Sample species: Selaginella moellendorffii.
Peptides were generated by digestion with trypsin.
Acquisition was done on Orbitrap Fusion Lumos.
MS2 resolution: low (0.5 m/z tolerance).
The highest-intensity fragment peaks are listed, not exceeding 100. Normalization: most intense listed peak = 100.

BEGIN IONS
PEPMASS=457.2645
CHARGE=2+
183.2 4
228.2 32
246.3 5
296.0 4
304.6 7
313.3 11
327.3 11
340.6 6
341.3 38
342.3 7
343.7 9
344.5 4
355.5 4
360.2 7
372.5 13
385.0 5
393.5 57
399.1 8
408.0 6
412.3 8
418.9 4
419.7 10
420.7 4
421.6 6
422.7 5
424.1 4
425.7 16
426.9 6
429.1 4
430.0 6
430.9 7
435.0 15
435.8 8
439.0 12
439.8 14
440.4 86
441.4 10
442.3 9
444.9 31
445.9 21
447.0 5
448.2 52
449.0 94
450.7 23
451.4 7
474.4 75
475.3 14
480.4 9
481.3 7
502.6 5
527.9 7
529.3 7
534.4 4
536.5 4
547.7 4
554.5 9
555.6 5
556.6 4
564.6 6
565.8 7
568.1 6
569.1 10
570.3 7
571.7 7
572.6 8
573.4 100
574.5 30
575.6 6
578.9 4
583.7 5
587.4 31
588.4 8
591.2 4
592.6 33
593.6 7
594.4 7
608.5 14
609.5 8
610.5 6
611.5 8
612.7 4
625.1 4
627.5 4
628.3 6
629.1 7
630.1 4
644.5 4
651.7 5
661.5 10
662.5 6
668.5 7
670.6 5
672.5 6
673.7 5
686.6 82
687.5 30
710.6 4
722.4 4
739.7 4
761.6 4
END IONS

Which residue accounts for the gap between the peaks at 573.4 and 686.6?
The spacing of 113.2 matches leucine or isoleucine (L/I), whose residue mass is 113.1.

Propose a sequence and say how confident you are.
GAVLVNNAR, probability 0.99

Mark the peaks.
573.4 is y5; 440.4 is b5; 686.6 is y6; 474.4 is y4; 393.5 is y7++; 448.2 is p-H2O++; 341.3 is b4; 228.2 is b3; 574.5 is y5 M+1; 687.5 is y6 M+1; 475.3 is y4 M+1; 313.3 is a4; 441.4 is b5 M+1; 343.7 is y6++; 554.5 is b6; 360.2 is y3; 246.3 is y2; 536.5 is b6-H2O

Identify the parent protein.
Formate dehydrogenase, mitochondrial (SELMODRAFT_440990, D8RFW0), residues 271 to 279; number of other genes with the same peptide: 1.

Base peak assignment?
That's y5 at m/z 573.4, in other words the last 5 residues (VNNAR), charge 1+.